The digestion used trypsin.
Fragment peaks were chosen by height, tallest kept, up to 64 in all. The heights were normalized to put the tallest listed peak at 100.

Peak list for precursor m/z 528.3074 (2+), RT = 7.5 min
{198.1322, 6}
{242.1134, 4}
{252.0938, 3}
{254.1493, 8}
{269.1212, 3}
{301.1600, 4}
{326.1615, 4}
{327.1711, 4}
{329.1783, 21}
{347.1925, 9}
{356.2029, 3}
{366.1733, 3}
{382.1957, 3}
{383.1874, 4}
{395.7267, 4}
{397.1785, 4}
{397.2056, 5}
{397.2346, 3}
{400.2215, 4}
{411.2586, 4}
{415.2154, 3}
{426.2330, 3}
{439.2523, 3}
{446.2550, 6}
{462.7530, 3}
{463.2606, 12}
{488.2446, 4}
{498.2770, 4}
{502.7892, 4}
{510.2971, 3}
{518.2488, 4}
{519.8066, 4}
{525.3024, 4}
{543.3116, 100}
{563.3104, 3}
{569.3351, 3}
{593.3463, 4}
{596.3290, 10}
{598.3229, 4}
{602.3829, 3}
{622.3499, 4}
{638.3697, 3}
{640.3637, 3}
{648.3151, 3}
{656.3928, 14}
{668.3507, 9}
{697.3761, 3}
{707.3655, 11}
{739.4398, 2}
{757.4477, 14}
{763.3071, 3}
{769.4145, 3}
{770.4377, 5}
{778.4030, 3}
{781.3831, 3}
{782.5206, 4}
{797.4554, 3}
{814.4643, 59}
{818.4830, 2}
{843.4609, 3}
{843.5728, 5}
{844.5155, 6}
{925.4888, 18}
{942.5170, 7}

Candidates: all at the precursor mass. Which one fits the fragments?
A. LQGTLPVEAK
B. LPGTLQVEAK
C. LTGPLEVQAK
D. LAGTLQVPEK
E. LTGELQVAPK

Select A (LQGTLPVEAK).

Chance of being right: 0.99
Peak assignments:
y3-H2O 329.1783
y3 347.1925
b4-NH3 383.1874
PVEA internal 397.2056
b4 400.2215
TLPV internal 411.2586
LPVE internal 439.2523
y4 446.2550
y9-H2O^2 462.7530
y9-NH3^2 463.2606
y5-H2O 525.3024
y5 543.3116
y6 656.3928
y7-H2O 739.4398
y7 757.4477
y8-NH3 797.4554
y8 814.4643
y9-NH3 925.4888
y9 942.5170